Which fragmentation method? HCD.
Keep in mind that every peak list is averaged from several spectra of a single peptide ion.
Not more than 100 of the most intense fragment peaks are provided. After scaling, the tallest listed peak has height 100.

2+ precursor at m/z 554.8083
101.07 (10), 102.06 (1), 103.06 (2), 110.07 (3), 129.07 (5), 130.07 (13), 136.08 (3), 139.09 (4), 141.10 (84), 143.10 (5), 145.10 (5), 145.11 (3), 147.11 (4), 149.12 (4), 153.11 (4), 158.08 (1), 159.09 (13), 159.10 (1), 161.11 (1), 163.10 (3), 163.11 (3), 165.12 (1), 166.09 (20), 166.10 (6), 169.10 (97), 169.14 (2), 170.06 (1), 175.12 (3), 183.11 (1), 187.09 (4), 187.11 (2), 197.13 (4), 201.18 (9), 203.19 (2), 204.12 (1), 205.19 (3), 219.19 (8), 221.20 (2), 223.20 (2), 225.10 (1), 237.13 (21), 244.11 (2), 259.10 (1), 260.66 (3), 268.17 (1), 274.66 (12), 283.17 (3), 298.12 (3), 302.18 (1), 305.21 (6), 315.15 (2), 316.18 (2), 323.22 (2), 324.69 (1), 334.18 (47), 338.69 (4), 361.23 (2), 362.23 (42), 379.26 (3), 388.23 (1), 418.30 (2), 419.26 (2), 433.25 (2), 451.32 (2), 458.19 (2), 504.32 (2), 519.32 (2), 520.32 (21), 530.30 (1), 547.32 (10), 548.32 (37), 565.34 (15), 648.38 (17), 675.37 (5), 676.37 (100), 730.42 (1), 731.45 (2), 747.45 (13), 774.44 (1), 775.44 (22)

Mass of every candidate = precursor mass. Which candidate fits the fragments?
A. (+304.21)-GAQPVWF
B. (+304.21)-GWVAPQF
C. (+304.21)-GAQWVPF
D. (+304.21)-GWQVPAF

Which one? D, (+304.21)-GWQVPAF. Matched b and y ion counts: 2 for A, 3 for B, 2 for C and 8 for D.

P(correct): 99%
Peaks accounted for: 676.37 = b3+ | 169.10 = PA internal | 141.10 = PA-CO internal | 334.18 = y3+ | 362.23 = b1+ | 548.32 = b2+ | 775.44 = b4+ | 520.32 = a2+ | 237.13 = y2+ | 166.09 = y1+ | 648.38 = a3+ | 159.09 = immonium W | 747.45 = a4+ | 101.07 = immonium Q | 305.21 = intact tag | 197.13 = VP internal | 315.15 = WQ internal | 169.14 = VP-CO internal | 433.25 = y4+ | 530.30 = b2-H2O+ | 268.17 = VPA internal